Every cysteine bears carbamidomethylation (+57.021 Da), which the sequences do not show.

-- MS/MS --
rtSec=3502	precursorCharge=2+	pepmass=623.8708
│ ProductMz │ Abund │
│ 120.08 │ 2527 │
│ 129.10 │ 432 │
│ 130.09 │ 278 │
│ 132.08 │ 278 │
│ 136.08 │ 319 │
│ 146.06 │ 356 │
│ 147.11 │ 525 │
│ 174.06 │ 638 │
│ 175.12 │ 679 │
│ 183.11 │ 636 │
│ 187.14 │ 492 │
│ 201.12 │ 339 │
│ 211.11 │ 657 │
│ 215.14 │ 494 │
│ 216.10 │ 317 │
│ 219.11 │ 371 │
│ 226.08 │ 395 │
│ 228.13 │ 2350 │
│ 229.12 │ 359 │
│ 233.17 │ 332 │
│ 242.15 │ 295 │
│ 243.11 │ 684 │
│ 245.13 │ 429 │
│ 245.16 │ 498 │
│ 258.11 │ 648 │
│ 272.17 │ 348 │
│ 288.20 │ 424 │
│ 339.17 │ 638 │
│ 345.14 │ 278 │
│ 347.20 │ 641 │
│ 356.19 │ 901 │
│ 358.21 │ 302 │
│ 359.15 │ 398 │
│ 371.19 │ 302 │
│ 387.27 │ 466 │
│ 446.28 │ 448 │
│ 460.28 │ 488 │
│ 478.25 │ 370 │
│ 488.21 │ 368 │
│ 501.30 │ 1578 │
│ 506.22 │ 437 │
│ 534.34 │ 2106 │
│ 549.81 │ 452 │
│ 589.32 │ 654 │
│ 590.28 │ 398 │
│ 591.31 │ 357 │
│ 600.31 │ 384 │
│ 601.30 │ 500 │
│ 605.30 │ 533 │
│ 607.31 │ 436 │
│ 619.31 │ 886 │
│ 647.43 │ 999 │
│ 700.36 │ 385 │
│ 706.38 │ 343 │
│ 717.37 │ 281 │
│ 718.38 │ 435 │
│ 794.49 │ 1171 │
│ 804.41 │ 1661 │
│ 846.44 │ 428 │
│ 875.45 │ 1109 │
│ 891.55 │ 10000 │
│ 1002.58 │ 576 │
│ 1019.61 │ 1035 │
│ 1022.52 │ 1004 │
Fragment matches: 175.12 = y1; 288.20 = y2; 387.27 = y3; 534.34 = y4; 647.43 = y5; 794.49 = y6; 891.55 = y7; 446.28 = y7²⁺; 1019.61 = y8; 228.13 = b2; 356.19 = b3; 1002.58 = y8-NH3; 211.11 = b2-NH3; 339.17 = b3-NH3; 243.11 = internal NQ; 245.13 = internal PF; 358.21 = internal PFI; 120.08 = immonium F
Plausible peptides:
1) LNQPFIFVLR (prob. 99%)
Theoretical neutral mass: 1245.7234 Da | Protein's organism: Homo sapiens | Observed mass: 1245.727 Da

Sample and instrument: The biological material was derived from Homo sapiens. Peptides were fragmented with HCD.